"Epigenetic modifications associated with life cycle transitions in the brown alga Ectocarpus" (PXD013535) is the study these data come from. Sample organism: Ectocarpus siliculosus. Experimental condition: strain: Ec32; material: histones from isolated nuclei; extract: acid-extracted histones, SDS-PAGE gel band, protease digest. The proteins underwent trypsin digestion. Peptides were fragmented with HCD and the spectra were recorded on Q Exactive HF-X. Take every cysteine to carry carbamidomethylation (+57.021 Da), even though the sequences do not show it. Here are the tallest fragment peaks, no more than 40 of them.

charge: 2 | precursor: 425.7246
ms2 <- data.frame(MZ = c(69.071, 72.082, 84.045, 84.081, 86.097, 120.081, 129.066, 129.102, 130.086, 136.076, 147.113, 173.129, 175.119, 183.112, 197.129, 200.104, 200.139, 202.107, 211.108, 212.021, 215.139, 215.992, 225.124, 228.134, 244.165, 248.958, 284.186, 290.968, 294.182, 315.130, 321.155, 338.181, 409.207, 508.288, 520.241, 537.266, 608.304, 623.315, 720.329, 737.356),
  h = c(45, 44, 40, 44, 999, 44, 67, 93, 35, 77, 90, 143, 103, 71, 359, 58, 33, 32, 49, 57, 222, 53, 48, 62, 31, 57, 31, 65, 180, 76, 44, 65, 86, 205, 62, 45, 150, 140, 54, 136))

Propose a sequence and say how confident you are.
{"INN[Deamidated]GLYR": "near certain, 99%"}

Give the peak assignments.
175.119 = y1; 338.181 = y2; 508.288 = y4; 623.315 = y5; 737.356 = y6; 228.134 = b2; 321.155 = y2-17; 720.329 = y6-17; 211.108 = b2-17; 200.139 = a2; 86.097 = imm. L/I; 136.076 = imm. Y

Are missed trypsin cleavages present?
Missed cleavages: none.

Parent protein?
Photosystem II 12 kDa extrinsic protein (PSB, D7G9E0), residues 152 to 158.

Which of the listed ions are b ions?
b2.